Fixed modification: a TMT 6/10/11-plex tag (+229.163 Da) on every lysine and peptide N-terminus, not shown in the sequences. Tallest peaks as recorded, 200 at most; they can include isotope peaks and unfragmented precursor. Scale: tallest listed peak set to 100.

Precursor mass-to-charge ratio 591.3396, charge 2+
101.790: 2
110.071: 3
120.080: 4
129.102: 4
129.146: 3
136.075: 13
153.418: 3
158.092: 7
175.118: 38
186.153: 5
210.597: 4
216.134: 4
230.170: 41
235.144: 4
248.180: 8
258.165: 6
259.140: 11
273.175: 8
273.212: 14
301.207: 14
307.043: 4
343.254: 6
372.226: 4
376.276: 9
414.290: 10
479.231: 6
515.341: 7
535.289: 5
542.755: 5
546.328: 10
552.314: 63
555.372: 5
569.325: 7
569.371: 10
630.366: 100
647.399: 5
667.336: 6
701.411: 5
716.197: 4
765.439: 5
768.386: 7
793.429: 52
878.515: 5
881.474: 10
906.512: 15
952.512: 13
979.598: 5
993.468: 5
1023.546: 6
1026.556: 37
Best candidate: ALTDYITR
Confidence: 0.99
Modified residues: only the fixed ones; Formula: C50[13C]4H89N12[15N]O16; Mass error: -0.7 ppm; Share of listed intensity explained: 68%; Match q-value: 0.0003; Organism: Canis lupus
Fragment annotation:
ion	m/z
b4	630.366
y4	552.314
b5	793.429
tag ion	230.170
y1	175.118
b6	906.512
a1	273.212
b1	301.207
imm Y	136.075
y2-NH3	259.140
b2	414.290
y7	881.474
b3	515.341
y6	768.386
y1-NH3	158.092
y5	667.336
a6	878.515
a5	765.439
y4-NH3	535.289
y3-NH3	372.226

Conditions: Sample species: Canis lupus familiaris. Sample conditions: strain: MDCK-II. The proteins were cleaved with trypsin. Note that the instrument was Orbitrap Fusion Lumos.